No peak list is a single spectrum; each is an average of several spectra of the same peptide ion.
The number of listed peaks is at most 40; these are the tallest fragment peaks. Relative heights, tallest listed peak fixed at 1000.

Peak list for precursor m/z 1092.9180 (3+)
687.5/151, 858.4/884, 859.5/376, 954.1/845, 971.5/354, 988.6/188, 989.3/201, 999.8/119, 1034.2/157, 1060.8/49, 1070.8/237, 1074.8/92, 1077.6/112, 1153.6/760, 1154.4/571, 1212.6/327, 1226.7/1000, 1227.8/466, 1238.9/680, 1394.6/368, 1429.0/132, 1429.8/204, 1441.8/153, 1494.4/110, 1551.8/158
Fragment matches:
| m/z | ion |
|---|---|
| 858.4 | y8 |
| 971.5 | y9 +I |
| 1212.6 | y11 +IQ |
| 1441.8 | y14 +ASA |
| 999.8 | b3 +(itraq8)-DFK(itraq8) |
| 954.1 | b12++ |
| 1153.6 | b16++ |
| 1238.9 | b18++ +IG |
| 1394.6 | b21++ +DPV |
| 1494.4 | b23++ +SI |
| 1551.8 | b24++ +D |
| 988.6 | b13-H2O++ |
| 1429.0 | b22-H2O++ or y24++ |
| 859.5 | y8 isotope |
Proposed peptides:
  (itraq8)-DFK(itraq8)PMTASTTFASAIQIGDPVSIDR [99%]
Chemical formula: C131[13C]14H234N36[15N]2O45S
Monoisotopic mass: 3275.7321 Da
Explained intensity: 63%
Protein: Threonine synthase 1, chloroplastic (TS1, Q9S7B5)
Residues: 383-407
Protein's organism: Arabidopsis thaliana
Residues the ladder does not order: D1-K3, P4-F11, S13-A14, I15-Q16, D19-V21, S22-I23

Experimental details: Sample organism: Arabidopsis thaliana. The fragments were produced by CID. Expect fragment mass errors of up to 0.5 m/z.